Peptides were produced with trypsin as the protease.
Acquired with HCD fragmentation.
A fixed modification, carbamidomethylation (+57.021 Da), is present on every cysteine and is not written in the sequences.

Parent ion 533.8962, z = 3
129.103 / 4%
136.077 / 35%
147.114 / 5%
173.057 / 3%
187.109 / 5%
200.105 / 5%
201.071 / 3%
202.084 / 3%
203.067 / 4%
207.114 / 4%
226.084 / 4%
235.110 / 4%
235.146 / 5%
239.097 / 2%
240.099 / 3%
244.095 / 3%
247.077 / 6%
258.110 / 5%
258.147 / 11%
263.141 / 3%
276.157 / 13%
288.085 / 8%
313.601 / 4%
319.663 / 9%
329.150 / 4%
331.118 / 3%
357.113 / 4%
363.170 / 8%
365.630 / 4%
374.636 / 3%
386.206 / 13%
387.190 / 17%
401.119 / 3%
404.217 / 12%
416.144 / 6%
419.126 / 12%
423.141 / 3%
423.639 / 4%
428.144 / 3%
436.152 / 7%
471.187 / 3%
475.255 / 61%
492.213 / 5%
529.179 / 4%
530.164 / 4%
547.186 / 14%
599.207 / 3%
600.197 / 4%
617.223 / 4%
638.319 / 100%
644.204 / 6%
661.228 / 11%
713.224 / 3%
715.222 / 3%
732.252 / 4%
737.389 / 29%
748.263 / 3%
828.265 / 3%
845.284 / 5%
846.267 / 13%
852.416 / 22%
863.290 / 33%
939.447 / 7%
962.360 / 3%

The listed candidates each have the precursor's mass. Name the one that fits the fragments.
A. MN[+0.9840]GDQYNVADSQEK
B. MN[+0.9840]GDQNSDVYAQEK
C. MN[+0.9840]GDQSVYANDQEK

Chosen: B (MN[+0.9840]GDQNSDVYAQEK).

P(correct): 99%
Identified fragments: y1 147.114, y2 276.157, y3 404.217, y4 475.255, y5 638.319, y5++ 319.663, y6 737.389, y7 852.416, y8 939.447, b2 247.077, b4 419.126, b5 547.186, b6 661.228, b7 748.263, b8 863.290, b9 962.360, y1-H2O 129.103, y2-H2O 258.147, y3-H2O 386.206, y3-NH3 387.190, b4-H2O 401.119, b5-H2O 529.179, b5-NH3 530.164, b6-NH3 644.204, b8-H2O 845.284, b8-NH3 846.267, internal N[+0.9840]G 173.057, internal AQ 200.105, internal NS 202.084, internal SD 203.067, internal YA-CO 207.114, internal YA 235.110, internal VY-CO 235.146, internal QE-H2O 240.099, internal DQ 244.095, internal QE 258.110, internal VY 263.141, internal N[+0.9840]GD 288.085, internal AQE 329.150, internal YAQ 363.170, internal N[+0.9840]GDQ 416.144, internal YAQE 492.213, imm Y 136.077